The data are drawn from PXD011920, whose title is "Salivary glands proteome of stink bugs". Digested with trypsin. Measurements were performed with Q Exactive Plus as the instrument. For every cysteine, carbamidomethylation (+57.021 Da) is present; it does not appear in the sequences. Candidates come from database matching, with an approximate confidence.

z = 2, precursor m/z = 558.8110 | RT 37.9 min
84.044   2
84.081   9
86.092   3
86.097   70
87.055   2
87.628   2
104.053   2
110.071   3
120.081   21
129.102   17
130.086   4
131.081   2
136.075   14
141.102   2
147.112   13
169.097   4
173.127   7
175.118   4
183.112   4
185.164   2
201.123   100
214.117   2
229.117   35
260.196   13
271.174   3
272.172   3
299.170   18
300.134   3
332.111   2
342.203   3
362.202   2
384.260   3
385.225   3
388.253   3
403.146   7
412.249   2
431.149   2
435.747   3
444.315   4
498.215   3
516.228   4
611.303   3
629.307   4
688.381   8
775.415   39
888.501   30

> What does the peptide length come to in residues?
Residues: 10.

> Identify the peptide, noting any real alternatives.
DILSEDAILK
How sure: 99%
Other contenders: -

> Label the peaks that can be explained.
84.04 [imm E-H2O]; 84.08 [imm K-NH3]; 86.10 [imm L/I]; 129.10 [y1-H2O]; 130.09 [y1-NH3]; 147.11 [y1]; 201.12 [a2]; 229.12 [b2]; 260.20 [y2]; 342.20 [b3]; 403.15 [int. SEDA]; 435.75 [y8-H2O++]; 444.32 [y4]; 688.38 [y6]; 775.42 [y7]; 888.50 [y8]

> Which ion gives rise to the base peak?
m/z: 201.123 | Ion: a2 | Description: the first 2 residues (DI), charge 1+, minus CO

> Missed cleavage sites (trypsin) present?
No.

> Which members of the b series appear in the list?
b2 and b3.

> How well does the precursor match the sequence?
That is an error of 0.0 ppm, since the calculated m/z is 558.8110.